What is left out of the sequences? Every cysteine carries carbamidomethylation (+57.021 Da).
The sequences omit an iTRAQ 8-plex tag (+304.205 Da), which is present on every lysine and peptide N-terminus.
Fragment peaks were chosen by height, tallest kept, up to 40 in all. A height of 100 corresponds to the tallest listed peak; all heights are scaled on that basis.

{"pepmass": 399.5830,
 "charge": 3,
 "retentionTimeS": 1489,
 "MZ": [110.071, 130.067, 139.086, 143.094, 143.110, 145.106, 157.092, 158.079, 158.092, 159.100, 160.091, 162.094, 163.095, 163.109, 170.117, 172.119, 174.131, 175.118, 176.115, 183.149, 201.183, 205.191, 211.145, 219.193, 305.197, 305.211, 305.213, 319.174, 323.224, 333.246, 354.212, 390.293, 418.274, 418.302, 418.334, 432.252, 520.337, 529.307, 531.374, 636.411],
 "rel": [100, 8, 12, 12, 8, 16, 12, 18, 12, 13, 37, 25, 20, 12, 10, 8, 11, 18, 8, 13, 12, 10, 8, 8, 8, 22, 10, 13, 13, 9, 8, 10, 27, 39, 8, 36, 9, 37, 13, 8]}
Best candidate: LIHPLSGR, 99%
PTMs: only the fixed ones | Molecular formula: C47[13C]7H93N16[15N]O13 | Precursor error: -6.0 ppm | Backbone bonds with an ion: 6 of 7 | Source protein: Adenylate kinase 2, mitochondrial (AK2, A0ABI8AP21) | Residues: 145-152 | Taxon: Felis catus | Order not shown by the fragments: S6-G7
Assignments: 175.12 y1 +R, 319.17 y3 +SG, 160.09 y3^2, 432.25 y4 +L, 529.31 y5 +P, 418.30 b1 +L, 531.37 b2 +I, 158.09 y1-NH3, 183.15 internal-PL-CO, 211.15 internal-PL, 110.07 imm(H), 305.21 intact tag

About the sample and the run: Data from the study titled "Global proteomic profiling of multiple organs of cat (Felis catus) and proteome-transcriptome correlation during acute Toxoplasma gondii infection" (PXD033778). This one is from Felis catus. Experimental condition: time: 7 days post-infection. Cleavage enzyme: trypsin. The data come from TripleTOF 5600.